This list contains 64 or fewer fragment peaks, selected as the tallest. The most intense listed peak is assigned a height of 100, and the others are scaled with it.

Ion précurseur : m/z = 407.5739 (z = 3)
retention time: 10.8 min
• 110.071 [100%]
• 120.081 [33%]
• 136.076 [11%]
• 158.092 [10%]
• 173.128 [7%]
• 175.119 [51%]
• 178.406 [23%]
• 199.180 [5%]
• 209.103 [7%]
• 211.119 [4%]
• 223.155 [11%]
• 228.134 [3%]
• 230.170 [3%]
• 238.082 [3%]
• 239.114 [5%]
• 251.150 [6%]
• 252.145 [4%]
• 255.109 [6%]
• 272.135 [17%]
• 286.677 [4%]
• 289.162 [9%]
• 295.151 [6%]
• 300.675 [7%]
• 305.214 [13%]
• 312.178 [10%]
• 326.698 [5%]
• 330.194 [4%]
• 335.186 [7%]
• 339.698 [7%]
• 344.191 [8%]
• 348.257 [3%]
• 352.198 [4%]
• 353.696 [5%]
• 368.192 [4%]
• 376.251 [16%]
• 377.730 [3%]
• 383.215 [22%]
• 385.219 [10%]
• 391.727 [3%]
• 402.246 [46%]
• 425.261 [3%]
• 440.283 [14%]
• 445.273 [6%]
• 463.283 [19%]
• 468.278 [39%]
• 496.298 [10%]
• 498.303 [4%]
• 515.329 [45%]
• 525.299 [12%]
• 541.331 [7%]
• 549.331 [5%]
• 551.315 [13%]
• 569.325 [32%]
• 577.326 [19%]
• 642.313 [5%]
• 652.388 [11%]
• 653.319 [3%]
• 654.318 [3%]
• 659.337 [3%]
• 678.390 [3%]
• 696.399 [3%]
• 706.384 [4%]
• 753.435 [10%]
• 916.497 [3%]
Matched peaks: y1 +R = 175.119; y2 +N = 289.162; y3 +L = 402.246; y4 +I = 515.329; y5 +H = 652.388; y5^2 = 326.698; y6 +T = 753.435; b1 +(+304.21)-Y = 468.278; b2 +T = 569.325; b3 +H = 706.384; b3^2 = 353.696; y1-17 = 158.092; y2-17 = 272.135; y3-17 = 385.219; y4-17 = 498.303; b2-18 = 551.315; a1 = 440.283; a2 = 541.331; a3 = 678.390; int(TH-28) = 211.119; int(HI-28) = 223.155; int(LN) = 228.134; int(TH) = 239.114; int(HI) = 251.150; int(THI) = 352.198; H immonium = 110.071; Y immonium = 136.076; whole tag = 305.214
Possible sequences: {"(+304.21)-YTHILNR": 0.99}
Modified residues: a TMTpro tag on the N-terminus
Elemental formula: C49[13C]7H90N14[15N]2O14
Theoretical neutral mass: 1219.6998 Da
Share of listed intensity explained: 63%
Bond coverage: 6 of 6
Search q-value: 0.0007
Protein match: tRNA pseudouridine(38/39) synthase (PUS3, Q9BZE2)
Residues: 160-166
Taxon: Homo sapiens
Observed mass: 1219.700 Da
Residues whose order the peaks leave open: none

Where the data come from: The sample analysed here came from Homo sapiens. Proteins were subjected to digestion with trypsin. MS2 spectra: HCD, acquired on Orbitrap Fusion Lumos.